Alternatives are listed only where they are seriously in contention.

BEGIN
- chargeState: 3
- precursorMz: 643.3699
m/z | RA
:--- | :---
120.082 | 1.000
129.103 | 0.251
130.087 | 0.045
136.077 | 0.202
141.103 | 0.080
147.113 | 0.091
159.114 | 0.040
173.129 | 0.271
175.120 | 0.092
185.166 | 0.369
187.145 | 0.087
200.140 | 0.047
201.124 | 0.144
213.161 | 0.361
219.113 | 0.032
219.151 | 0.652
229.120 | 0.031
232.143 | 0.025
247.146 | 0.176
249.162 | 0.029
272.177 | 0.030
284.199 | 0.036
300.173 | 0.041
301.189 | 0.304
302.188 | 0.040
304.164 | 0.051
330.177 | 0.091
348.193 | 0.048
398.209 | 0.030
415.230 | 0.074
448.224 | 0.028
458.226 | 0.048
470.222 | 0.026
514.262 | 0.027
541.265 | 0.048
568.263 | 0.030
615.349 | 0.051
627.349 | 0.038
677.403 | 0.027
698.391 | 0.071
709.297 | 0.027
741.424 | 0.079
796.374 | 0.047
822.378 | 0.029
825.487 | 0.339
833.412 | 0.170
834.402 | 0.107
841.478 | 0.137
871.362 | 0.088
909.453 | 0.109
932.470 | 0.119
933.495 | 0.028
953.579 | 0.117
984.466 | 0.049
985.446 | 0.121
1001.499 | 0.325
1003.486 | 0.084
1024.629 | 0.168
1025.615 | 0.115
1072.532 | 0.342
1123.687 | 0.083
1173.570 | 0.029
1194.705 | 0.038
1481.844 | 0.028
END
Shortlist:
1. FVTVESAAVAKPITVNPGK - 99%
Modifications: none
Elemental formula: C88H146N22O26
Theoretical neutral mass: 1927.0779 Da
Error: +5.2 ppm
Explained intensity: 54%
Backbone bonds with an ion: 12 of 18
Precursor neutral mass: 1927.088 Da
Order taken from the database: F1-V2, E5-A7, P12-I13, T14-V15, P17-G18
Explained peaks: 120.082 [immonium F], 219.151 [a2], 825.487 [y8], 301.189 [y3], 173.129 [internal VT-CO], 129.103 [y1-H2O], 247.146 [b2], 1024.629 [y10], 201.124 [internal VT], 841.478 [y17²⁺], 953.579 [y9], 330.177 [b3-H2O], 147.113 [y1], 1123.687 [y11], 741.424 [y15²⁺], 415.230 [y4], 615.349 [y6], 348.193 [b3], 200.140 [internal AK], 130.087 [y1-NH3], 1194.705 [y12], 229.120 [internal VE], 398.209 [y4-NH3], 1481.844 [y15]

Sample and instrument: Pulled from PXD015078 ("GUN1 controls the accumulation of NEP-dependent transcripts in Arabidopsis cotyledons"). Source organism: Arabidopsis thaliana. The sample: strain: Col-0; genotype: wild type; material: seedlings (cotyledons); treatment: lincomycin; time: 6 days after sowing; extract: soluble protein fraction. Protein digestion was performed with trypsin. Spectrometer: Q Exactive.